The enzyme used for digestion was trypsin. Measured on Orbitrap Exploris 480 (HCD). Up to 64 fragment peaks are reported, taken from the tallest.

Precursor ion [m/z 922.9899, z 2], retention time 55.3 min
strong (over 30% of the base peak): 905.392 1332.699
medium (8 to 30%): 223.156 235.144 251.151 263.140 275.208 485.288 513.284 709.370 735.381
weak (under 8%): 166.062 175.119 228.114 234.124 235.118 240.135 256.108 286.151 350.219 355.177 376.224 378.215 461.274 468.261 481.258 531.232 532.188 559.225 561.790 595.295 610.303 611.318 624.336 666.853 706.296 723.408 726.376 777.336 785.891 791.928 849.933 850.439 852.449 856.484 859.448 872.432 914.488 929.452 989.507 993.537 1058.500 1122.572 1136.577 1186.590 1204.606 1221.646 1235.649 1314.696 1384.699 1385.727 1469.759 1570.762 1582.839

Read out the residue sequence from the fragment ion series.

Charge 2+ and m/z 922.9899 put the neutral mass of the precursor at 1843.965 Da.

y ladder as read from the C-terminus, with water plus a proton (19.018) as the base:
y2 275.208: +256.190 = perhaps K + K
y 461.274: +186.066 = possibly W, or A + D, or E + G (order not shown)
y 624.336: +163.062 = Y
y 723.408: +99.072 = V
y 852.449: +129.041 = E
y 989.507: +137.058 = H
y 1136.577: +147.070 = F
y 1235.649: +99.072 = V
y 1332.699: +97.050 = P
y 1469.759: +137.060 = H
y 1582.839: +113.080 = L/I
How far from the last y ion to MH+? 262.13 = possibly V + Y (order not shown)

b series | from N-terminus | start H+ (1.007):
b2 263.140: +262.133 = possibly V + Y (order not shown)
b3 376.224: +113.084 = L/I
b4 513.284: +137.060 = H
b 856.484: +343.200 = a stretch of undetermined residues
b 993.537: +137.053 = H
b 1122.572: +129.035 = E
b 1221.646: +99.074 = V
b 1384.699: +163.053 = Y
b 1570.762: +186.063 = possibly W, or A + D, or E + G (order not shown)
Going from the last b ion to the whole peptide (MH+ minus water): 256.20 = perhaps K + K

These steps get as far as <262.133>LHPVFHEVY<186.063><256.190>, leaving the gaps open. Leu and Ile weigh the same, so both are written L.

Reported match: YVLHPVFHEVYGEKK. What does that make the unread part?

262.133 Da is YV, whose residues add up to 262.132.
186.063 Da is GE, whose residues add up to 186.064.
256.190 Da is KK, whose residues add up to 256.190.
Its calculated mass is 1843.962 Da, and the precursor gives 1843.965.

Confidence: 99%
Peak labels: y11 = 1332.699, a4 = 485.288, b4 = 513.284, b2 = 263.140, int LH-CO = 223.156, int LH = 251.151, y12²⁺ = 735.381, a2 = 235.144, y2 = 275.208, int PVFHEV = 709.370, y11²⁺ = 666.853, y9 = 1136.577, y12-H2O²⁺ = 726.376, y5 = 624.336, y8 = 989.507, y4 = 461.274, int PVFHE = 610.303, y12 = 1469.759, y6 = 723.408, y10 = 1235.649, b9 = 1122.572, b13 = 1570.762, y11-H2O = 1314.696, b10 = 1221.646, y7 = 852.449, b10²⁺ = 611.318, y13²⁺ = 791.928, int HP = 235.118, b14²⁺+i = 850.439, b9²⁺ = 561.790, b3 = 376.224, b13²⁺ = 785.891, precursor-NH3²⁺ = 914.488, b7 = 856.484, b14²⁺ = 849.933, b11 = 1384.699, int VLH = 350.219, b8 = 993.537, int HPVF = 481.258, y13 = 1582.839